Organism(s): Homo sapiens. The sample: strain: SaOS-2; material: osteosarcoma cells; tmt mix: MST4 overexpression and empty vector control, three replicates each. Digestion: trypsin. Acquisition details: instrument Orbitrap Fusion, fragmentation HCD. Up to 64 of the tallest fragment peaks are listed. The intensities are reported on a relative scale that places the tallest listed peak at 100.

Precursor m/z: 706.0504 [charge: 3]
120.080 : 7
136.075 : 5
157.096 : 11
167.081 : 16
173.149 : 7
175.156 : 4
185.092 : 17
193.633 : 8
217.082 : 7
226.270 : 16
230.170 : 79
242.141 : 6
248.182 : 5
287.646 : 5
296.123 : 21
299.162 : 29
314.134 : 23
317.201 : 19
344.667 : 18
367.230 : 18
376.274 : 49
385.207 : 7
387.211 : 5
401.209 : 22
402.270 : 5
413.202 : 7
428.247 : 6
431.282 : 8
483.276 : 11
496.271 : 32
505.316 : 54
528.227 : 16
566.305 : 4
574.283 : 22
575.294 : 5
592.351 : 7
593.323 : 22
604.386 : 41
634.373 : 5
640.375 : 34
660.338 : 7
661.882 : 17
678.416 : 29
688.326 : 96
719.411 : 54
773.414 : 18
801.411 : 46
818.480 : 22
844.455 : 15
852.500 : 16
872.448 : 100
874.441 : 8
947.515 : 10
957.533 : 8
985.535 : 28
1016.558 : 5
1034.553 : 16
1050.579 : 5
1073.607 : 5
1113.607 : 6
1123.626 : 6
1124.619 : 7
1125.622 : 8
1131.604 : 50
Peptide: (tmt)-SPC(cam)NLAIPSEVDVEK(tmt) (99%)
Mods: a TMT 6/10/11-plex tag on the N-terminus, carbamidomethylation on C3 and a TMT 6/10/11-plex tag on K15; Mass error: +0.3 ppm; Taxon: Homo sapiens; Precursor neutral mass: 2115.129 Da
Fragment assignments: 157.096 -> internal PS-CO | 167.081 -> internal PS-H2O | 185.092 -> internal PS | 217.082 -> internal SE | 230.170 -> cleaved tag | 296.123 -> internal PSE-H2O | 314.134 -> internal PSE | 317.201 -> b1 | 376.274 -> y1 | 413.202 -> internal PSEV | 505.316 -> y2 | 528.227 -> internal PSEVD | 566.305 -> y8++ | 574.283 -> b3 | 604.386 -> y3 | 688.326 -> b4 | 719.411 -> y4 | 773.414 -> a5 | 801.411 -> b5 | 818.480 -> y5 | 844.455 -> a6 | 872.448 -> b6 | 947.515 -> y6 | 957.533 -> a7 | 985.535 -> b7 | 1034.553 -> y7 | 1131.604 -> y8